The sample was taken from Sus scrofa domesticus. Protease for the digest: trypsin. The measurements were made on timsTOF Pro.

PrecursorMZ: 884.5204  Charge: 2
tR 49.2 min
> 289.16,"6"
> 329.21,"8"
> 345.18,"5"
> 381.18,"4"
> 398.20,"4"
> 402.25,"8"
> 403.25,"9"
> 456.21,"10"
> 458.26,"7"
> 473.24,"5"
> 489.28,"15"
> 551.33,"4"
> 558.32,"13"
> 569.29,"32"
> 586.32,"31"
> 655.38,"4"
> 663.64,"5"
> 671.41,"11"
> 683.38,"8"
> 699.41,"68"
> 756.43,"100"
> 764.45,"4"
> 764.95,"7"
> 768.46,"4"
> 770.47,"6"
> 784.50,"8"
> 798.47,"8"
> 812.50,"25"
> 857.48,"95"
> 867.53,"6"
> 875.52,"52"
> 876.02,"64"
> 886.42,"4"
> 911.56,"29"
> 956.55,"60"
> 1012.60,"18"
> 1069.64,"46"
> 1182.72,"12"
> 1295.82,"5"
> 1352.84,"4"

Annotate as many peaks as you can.
- 289.16: y2
- 402.25: y3
- 489.28: y4
- 756.43: y7
- 857.48: y8
- 956.55: y9
- 1182.72: y11
- 1295.82: y12
- 1352.84: y13
- 473.24: b5
- 586.32: b6
- 699.41: b7
- 812.50: b8
- 911.56: b9
- 1012.60: b10
- 1069.64: b11
- 398.20: b4-H2O
- 456.21: b5-NH3
- 569.29: b6-NH3
- 558.32: a6
- 671.41: a7
- 784.50: a8
- 875.52: parent-H2O^2
- 876.02: parent-NH3^2
- 345.18: int(LSSG)

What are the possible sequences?
QLSSGLLLVTGPLSLNR, high

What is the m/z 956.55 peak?
Peak m/z 956.55 -> y9: the last 9 residues (VTGPLSLNR), charge 1+.